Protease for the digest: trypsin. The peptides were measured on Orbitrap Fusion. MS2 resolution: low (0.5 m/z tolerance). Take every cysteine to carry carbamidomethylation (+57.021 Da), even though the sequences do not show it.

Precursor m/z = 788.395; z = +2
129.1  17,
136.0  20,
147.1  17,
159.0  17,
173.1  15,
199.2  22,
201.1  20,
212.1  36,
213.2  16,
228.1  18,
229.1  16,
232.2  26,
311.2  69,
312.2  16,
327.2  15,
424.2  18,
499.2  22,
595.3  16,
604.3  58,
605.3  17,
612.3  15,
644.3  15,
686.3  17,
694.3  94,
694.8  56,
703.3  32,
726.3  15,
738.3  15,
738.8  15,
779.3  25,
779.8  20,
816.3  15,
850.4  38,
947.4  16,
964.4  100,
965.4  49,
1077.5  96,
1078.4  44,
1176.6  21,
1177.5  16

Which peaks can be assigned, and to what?
232.2 y2
499.2 b5
595.3 b6-NH3
604.3 y6
605.3 y6 M+1
612.3 b6
686.3 y7-NH3
694.3 y13++
703.3 y7
726.3 b7
779.3 parent-H2O++
850.4 y8
947.4 y9-NH3
964.4 y9
965.4 y9 M+1
1077.5 y10
1078.4 y10 M+1
1176.6 y11
1177.5 y11 M+1

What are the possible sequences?
STPNVINFVGAEDGR [99%]

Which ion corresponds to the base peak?
It is y9 at m/z 964.4: the last 9 residues (NFVGAEDGR), charge 1+.

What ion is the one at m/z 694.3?
m/z 694.3 is labelled y13++, which refers to the last 13 residues (PNVINFVGAEDGR), charge 2+.

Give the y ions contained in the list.
y2, y6, y7, y8, y9, y10, y11 and y13.